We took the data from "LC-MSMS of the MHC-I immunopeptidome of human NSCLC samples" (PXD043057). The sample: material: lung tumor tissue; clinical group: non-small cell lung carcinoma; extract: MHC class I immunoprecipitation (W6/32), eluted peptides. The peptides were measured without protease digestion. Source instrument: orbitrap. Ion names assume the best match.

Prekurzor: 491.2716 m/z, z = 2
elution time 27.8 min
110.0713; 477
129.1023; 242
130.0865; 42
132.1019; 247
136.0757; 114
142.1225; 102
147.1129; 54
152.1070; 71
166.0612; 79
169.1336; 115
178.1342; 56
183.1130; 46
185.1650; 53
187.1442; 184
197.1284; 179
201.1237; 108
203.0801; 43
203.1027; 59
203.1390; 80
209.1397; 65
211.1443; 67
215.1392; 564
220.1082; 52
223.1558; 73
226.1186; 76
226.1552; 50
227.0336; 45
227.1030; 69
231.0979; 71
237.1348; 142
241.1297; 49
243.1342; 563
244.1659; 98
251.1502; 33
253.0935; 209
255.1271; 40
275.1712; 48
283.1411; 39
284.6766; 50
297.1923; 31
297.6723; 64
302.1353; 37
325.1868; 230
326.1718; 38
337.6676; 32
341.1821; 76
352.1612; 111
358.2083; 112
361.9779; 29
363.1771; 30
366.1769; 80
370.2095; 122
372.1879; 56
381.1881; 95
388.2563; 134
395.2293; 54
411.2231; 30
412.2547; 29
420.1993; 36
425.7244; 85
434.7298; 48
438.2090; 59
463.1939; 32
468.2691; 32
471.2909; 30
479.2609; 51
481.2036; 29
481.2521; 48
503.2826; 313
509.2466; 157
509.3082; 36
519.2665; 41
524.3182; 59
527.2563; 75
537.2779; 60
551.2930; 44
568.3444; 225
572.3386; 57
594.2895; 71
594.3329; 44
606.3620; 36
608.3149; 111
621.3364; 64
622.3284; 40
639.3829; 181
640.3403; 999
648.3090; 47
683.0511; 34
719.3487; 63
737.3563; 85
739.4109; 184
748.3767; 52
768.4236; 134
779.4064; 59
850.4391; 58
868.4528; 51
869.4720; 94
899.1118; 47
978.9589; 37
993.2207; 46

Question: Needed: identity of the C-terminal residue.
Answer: Leucine or isoleucine, written L/I.

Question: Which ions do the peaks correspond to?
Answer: {"y1 +L": 132.10, "y2 +A": 203.14, "y4 +KG": 388.26, "y5 +D": 503.28, "y6 +H": 640.34, "y7 +V": 739.41, "y7(2+)": 370.21, "y8 +E": 868.45, "y8(2+)": 434.73, "b2 +LE": 243.13, "b4 +VH": 479.26, "b5 +D": 594.29, "b7 +KG": 779.41, "b8 +A": 850.44, "b8(2+)": 425.72, "y6-H2O": 622.33, "a2": 215.14, "internal VH-CO": 209.14, "internal VH": 237.13, "internal HD": 253.09, "internal VHD": 352.16, "internal EVH": 366.18, "internal DKGA": 372.19, "internal HDK": 381.19, "internal HDKG": 438.21, "internal EVHD": 481.20, "immonium H": 110.07}

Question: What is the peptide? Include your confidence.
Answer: LEVHDKGAL
Estimated confidence: 99%
Next best: none close

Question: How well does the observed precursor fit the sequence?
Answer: The calculated m/z comes out at 491.2718, for an error of -0.5 ppm.

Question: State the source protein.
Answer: Schlafen family member 5 (SLFN5, Q08AF3), residues 281 to 289.

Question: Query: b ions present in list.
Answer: b2, b4, b5, b7 and b8.